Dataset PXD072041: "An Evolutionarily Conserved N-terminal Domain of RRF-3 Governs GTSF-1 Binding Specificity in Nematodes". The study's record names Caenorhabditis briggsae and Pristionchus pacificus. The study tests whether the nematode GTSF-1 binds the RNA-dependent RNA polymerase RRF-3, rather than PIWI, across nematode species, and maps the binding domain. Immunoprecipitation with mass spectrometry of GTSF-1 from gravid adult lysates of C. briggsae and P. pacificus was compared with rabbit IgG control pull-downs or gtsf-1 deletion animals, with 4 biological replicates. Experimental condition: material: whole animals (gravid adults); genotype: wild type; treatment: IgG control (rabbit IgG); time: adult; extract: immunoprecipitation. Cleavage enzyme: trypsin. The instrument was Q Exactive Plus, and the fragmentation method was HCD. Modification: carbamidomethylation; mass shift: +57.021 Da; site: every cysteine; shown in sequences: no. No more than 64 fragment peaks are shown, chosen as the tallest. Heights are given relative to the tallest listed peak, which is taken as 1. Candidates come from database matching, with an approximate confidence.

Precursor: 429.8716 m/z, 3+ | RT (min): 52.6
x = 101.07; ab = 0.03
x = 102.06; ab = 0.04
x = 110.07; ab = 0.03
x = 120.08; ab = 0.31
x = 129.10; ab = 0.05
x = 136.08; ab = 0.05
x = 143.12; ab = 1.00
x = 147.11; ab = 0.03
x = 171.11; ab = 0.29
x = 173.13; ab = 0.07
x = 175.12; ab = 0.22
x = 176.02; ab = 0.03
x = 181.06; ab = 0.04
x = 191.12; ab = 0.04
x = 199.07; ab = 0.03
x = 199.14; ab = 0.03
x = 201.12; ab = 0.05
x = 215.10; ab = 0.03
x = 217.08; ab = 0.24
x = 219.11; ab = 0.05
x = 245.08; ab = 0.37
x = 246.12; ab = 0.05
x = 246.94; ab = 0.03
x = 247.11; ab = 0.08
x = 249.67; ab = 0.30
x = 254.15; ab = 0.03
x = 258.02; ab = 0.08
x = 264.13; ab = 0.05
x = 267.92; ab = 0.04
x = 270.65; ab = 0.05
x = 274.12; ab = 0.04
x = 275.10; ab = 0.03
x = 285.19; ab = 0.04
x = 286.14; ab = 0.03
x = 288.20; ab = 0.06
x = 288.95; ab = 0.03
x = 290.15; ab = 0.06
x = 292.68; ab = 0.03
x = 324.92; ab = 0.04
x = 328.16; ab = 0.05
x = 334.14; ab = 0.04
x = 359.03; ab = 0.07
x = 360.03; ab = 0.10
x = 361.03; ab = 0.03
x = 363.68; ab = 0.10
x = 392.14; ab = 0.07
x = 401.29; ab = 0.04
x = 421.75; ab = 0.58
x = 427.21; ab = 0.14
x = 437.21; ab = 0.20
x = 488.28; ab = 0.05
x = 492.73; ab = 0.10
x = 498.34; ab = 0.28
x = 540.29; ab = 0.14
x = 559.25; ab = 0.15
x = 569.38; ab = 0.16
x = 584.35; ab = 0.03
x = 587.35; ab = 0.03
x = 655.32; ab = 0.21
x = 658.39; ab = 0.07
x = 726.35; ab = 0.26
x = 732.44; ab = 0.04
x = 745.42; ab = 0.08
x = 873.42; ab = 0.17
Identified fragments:
143.12: a2
245.08: int. DE
120.08: F immonium
171.11: b2
726.35: y6
217.08: int. DE-CO
175.12: y1
655.32: y5
437.21: y7^2
873.42: y7
559.25: y9^2
540.29: y4
427.21: y3
363.68: y6^2
492.73: y8-H2O^2
392.14: int. DEF
290.15: y2
328.16: y5^2
270.65: y4^2
219.11: int. FA
334.14: int. FAD
191.12: int. FA-CO
102.06: E immonium
215.10: int. VD
286.14: b3
110.07: H immonium
Possible identities:
  AVDEFADLHDR, probability 99%
PTMs: none
Monoisotopic mass: 1286.5891 Da
Mass error: +3.0 ppm
Explained intensity: 60%
Bond coverage: 9 of 10
Taxon: Pristionchus pacificus
Measured neutral mass: 1286.593 Da
Residues whose order the peaks leave open: A1-V2